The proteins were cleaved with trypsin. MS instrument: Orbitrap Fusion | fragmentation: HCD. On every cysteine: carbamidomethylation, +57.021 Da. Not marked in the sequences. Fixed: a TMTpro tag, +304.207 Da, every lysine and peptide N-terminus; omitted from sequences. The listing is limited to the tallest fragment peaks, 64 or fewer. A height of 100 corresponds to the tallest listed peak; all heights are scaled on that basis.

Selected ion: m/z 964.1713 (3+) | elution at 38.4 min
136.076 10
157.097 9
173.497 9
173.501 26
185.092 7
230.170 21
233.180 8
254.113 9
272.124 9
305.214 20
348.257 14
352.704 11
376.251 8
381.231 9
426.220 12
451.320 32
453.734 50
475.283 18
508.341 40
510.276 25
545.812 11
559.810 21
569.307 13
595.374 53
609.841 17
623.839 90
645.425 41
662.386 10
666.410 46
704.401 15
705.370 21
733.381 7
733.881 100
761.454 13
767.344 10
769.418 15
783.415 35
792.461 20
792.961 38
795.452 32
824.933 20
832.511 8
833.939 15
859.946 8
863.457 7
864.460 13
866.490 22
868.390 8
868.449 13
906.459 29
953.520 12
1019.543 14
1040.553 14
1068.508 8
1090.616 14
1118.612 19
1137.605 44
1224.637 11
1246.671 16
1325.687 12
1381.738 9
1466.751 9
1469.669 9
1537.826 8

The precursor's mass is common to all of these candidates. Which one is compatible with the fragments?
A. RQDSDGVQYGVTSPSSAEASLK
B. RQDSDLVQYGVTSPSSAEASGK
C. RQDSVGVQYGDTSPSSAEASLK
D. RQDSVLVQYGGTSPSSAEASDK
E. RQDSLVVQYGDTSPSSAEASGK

B fits best. b and y ions matched to peaks: 8 for A, 27 for B, 4 for C, 4 for D and 16 for E.

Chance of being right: 99%
Peak annotations: [(136.08, "immonium Y"), (157.10, "int. GV"), (185.09, "int. SP"), (254.11, "int. SPS-H2O"), (272.12, "int. SPS"), (305.21, "tag ion"), (352.70, "b3²⁺"), (451.32, "y1"), (453.73, "b5²⁺"), (508.34, "y2"), (510.28, "b6²⁺"), (559.81, "b7²⁺"), (569.31, "y9²⁺"), (595.37, "y3"), (623.84, "b8²⁺"), (666.41, "y4"), (704.40, "b3"), (705.37, "b9²⁺"), (733.88, "b10²⁺"), (783.42, "b11²⁺"), (795.45, "y5"), (824.93, "b12-H2O²⁺"), (833.94, "b12²⁺"), (866.49, "y6"), (868.45, "b13-H2O²⁺"), (906.46, "b5"), (953.52, "y7"), (1019.54, "b6"), (1040.55, "y8"), (1090.62, "a7"), (1118.61, "b7"), (1137.61, "y9"), (1224.64, "y10"), (1246.67, "b8"), (1325.69, "y11"), (1466.75, "b10")]